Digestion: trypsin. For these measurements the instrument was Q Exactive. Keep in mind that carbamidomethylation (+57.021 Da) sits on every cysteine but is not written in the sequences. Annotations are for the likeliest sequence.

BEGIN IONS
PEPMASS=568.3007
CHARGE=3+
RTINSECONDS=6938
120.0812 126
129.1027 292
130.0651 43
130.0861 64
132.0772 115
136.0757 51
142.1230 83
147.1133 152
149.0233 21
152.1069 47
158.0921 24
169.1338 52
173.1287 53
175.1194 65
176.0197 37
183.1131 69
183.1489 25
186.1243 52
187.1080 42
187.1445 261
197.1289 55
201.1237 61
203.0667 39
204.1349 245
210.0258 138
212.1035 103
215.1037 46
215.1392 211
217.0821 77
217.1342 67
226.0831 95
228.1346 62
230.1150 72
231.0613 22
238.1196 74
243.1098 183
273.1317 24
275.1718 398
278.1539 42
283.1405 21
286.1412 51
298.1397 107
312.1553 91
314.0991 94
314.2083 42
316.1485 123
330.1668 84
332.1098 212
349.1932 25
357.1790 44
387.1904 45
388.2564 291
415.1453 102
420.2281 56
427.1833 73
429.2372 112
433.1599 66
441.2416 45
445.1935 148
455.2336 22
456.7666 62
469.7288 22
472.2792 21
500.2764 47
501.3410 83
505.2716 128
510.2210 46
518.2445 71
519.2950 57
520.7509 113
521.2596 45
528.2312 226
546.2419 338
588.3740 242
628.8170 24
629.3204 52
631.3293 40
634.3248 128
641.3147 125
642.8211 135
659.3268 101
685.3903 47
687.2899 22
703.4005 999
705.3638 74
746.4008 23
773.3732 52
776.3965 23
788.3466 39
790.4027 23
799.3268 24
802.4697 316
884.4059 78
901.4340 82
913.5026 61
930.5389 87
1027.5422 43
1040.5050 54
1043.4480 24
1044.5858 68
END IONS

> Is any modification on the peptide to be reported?
No.

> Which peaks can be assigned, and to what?
147.1133 is y1 +K, 204.1349 is y2 +G, 275.1718 is y3 +A, 388.2564 is y4 +L, 501.3410 is y5 +L, 588.3740 is y6 +S, 703.4005 is y7 +D, 802.4697 is y8 +V, 215.1392 is b2 +LT, 330.1668 is b3 +D, 445.1935 is b4 +D, 546.2419 is b5 +T, 659.3268 is b6 +I, 773.3732 is b7 +N, 901.4340 is b8 +Q, 129.1027 is y1-H2O, 130.0861 is y1-NH3, 186.1243 is y2-H2O, 187.1080 is y2-NH3, 685.3903 is y7-H2O, 913.5026 is y9-NH3, 456.7666 is y9-H2O^2+, 1027.5422 is y10-NH3, 197.1289 is b2-H2O, 312.1553 is b3-H2O, 427.1833 is b4-H2O, 528.2312 is b5-H2O, 641.3147 is b6-H2O, 884.4059 is b8-NH3, 187.1445 is a2, 518.2445 is a5, 631.3293 is a6, 173.1287 is internal SL-CO, 183.1131 is internal SL-H2O, 201.1237 is internal SL, 203.0667 is internal DS, 215.1037 is internal VD, 217.0821 is internal TD, 228.1346 is internal IN, 231.0613 is internal DD, 243.1098 is internal NQ, 298.1397 is internal DSL-H2O, 314.0991 is internal TDD-H2O, 314.2083 is internal SLL, 316.1485 is internal DSL, 332.1098 is internal TDD, 429.2372 is internal DSLL, 433.1599 is internal TDDT

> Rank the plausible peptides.
LTDDTINQVDSLLAGK
Estimated probability: 0.99
Runners-up: none
Probably co-isolated: LKAGECHLMPFPNAADVAAMK (4+, m/z 568.53): 278.1539 is y2, 349.1932 is y3, 420.2281 is y4, 519.2950 is y5, 634.3248 is y6, 705.3638 is y7, 776.3965 is y8, 1040.5050 is b9